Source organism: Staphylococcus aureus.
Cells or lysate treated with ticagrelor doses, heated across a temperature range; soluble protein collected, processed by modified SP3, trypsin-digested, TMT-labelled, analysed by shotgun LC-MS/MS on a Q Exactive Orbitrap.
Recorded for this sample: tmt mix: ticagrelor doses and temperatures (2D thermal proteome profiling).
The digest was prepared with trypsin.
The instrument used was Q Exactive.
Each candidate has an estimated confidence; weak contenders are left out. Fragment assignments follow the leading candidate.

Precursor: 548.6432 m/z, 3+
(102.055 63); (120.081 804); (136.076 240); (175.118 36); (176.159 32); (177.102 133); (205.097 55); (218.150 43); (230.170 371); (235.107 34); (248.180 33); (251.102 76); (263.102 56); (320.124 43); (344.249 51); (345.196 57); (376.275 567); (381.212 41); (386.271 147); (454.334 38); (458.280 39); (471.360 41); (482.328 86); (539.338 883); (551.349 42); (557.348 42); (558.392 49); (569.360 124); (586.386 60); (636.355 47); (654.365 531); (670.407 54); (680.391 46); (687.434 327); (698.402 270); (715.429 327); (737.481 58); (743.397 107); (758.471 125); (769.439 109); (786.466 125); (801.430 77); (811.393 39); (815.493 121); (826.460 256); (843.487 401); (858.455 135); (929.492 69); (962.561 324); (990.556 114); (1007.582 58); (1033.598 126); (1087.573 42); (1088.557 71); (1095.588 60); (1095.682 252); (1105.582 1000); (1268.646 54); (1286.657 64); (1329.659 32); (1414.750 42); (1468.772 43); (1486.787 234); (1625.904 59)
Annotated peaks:
- y1 +K[+229.1629], 376.28
- y2 +Y, 539.34
- y3 +D, 654.37
- y4 +F, 801.43
- y5 +G, 858.46
- y6 +A, 929.49
- b1 +[+229.1629]-R, 386.27
- b3 +IS, 586.39
- b4 +E, 715.43
- b5 +A, 786.47
- b6 +G, 843.49
- b7 +F, 990.56
- b8 +D, 1105.58
- b9 +Y, 1268.65
- y3-H2O, 636.36
- b2-NH3, 482.33
- b3-NH3, 569.36
- b4-NH3, 698.40
- b5-NH3, 769.44
- b6-NH3, 826.46
- b8-H2O, 1087.57
- b8-NH3, 1088.56
- a2, 471.36
- a3, 558.39
- a4, 687.43
- a5, 758.47
- a6, 815.49
- a7, 962.56
- GF-CO internal, 177.10
- GF internal, 205.10
- FD-CO internal, 235.11
- FD internal, 263.10
- GFD internal, 320.12
- imm. E, 102.06
- imm. F, 120.08
- imm. Y, 136.08
- intact tag, 230.17
Leading candidate: [+229.1629]-RISEAGFDYK[+229.1629]
Match probability: 0.99
Modifications: a TMT 6/10/11-plex tag on the N-terminus and a TMT 6/10/11-plex tag on K10 | Cleavages seen: 8 of 9 | Precursor neutral mass: 1642.908 Da